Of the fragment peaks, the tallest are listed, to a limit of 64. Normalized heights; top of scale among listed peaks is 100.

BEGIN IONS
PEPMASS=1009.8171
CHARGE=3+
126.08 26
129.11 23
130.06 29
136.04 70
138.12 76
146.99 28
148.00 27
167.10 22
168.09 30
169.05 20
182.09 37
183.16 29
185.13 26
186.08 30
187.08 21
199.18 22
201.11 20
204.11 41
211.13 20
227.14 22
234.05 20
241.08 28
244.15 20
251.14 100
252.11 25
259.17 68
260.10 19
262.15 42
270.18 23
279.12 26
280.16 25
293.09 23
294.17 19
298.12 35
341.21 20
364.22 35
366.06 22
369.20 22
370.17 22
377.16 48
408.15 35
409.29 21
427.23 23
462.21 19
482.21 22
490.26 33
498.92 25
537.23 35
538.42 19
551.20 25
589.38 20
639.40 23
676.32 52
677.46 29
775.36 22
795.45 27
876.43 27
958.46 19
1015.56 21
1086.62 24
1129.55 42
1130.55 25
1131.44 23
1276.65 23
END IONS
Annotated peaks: b2(2+) (126.08), y1-H2O (129.11), y1-NH3 (130.06), imm. Y (136.04), y1 (146.99), y2-H2O (244.15), b2 (251.14), y2 (262.15), b3 (364.22), y3 (377.16), y4 (490.26), y5 (589.38), y6 (676.32), y6 M+1 (677.46), y7 (775.36), b7 (795.45), y8 (876.43), b8 (958.46), b9 (1015.56), y10 (1086.62), b10 (1129.55), b10 M+1 (1130.55), b11 (1276.65)
Possible identities:
#1 LHLQSTDYGNFLANEAS(ph)PLTVSVIDDK, 99%
Calculated mass: 3026.4274 Da; Precursor error: +0.7 ppm; Matched intensity: 41%; Protein match: V-type proton ATPase subunit d 1 (Atp6v0d1, P51863); Protein positions: 47-73; Species: Mus musculus; Observed mass: 3026.429 Da; Order not shown by the fragments: L1-H2, Q4-D7, L12-S17, P18-L19

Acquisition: Sample: Mus musculus. The data come from Orbitrap Fusion Lumos. The fragment scans are low resolution (about ±0.5 m/z).